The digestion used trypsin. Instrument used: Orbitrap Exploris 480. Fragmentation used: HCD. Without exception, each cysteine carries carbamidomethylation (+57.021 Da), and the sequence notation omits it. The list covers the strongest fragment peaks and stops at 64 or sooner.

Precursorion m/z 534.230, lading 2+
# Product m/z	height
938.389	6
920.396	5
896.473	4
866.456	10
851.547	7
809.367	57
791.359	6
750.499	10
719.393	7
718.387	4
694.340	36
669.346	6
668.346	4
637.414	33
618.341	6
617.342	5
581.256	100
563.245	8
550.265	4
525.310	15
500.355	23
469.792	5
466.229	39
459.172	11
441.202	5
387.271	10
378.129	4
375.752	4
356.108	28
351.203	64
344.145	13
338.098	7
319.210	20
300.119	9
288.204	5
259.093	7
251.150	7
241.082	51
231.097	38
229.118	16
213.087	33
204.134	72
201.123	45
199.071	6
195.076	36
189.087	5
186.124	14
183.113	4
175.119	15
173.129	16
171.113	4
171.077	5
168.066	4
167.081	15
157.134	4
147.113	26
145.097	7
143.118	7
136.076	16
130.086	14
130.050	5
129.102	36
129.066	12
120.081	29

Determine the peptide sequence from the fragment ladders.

Precursor m/z 534.230, charge 2+, neutral mass 1066.445 Da.

We read the y series from the C-terminus, starting from water plus a proton (19.018):
y1 147.113: +128.095 = K
y2 204.134: +57.021 = G
y3 351.203: +147.069 = F
y4 466.229: +115.026 = D
y5 581.256: +115.027 = D
y6 694.340: +113.084 = L/I
y7 809.367: +115.027 = D
Between the last y ion and the whole peptide (MH+): 258.09 = tentatively E + E

So far the sequence reads <258.09>DLDDFGK, with masses in place of the unread parts. Mass does not tell L from I, so L stands for either.

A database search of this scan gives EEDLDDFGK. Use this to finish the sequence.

258.09 Da is EE, whose residues add up to 258.085.
The peptide's calculated mass is 1066.445 Da.

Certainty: 99%
Fragment matches:
mz,ion
120.081,immonium F
129.102,y1-H2O
130.086,y1-NH3
147.113,y1
186.124,y2-H2O
201.123,internal DL-CO
204.134,y2
229.118,internal DL
231.097,a2
241.082,b2-H2O
259.093,b2
344.145,internal DLD
351.203,y3
356.108,b3-H2O
378.129,internal DDF
459.172,internal DLDD
466.229,y4
563.245,y5-H2O
581.256,y5
694.340,y6
791.359,y7-H2O
809.367,y7
920.396,y8-H2O